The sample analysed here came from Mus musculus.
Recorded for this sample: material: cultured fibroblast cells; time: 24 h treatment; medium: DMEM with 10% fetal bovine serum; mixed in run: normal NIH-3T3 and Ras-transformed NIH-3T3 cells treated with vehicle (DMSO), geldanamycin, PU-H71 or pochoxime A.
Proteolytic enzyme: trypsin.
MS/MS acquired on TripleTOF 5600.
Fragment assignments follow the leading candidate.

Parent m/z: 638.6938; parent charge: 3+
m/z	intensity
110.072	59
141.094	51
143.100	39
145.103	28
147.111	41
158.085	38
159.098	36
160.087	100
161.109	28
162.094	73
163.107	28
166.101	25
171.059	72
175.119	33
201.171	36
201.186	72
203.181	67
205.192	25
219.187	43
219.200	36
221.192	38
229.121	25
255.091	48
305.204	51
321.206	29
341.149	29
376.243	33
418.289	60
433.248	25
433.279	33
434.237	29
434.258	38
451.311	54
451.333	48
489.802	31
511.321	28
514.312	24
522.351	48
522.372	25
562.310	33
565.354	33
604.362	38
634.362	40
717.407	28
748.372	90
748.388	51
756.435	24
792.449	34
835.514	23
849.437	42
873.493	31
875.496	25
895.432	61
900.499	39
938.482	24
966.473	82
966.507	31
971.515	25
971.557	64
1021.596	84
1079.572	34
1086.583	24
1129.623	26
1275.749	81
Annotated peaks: 451.311 [y1], 522.351 [y2], 835.514 [y5], 434.258 [b1], 562.310 [b2], 748.372 [b4], 895.432 [b5], 966.473 [b6], 1079.572 [b7], 938.482 [a6]
Top candidate: (+304.21)-EQADFAIEALAK(+304.21) (highly likely, 95%)
Mass error: -6.5 ppm
Share of listed intensity explained: 18%
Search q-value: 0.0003
Neutral mass: 1913.060 Da
Order taken from the database: A3-D4, E8-L10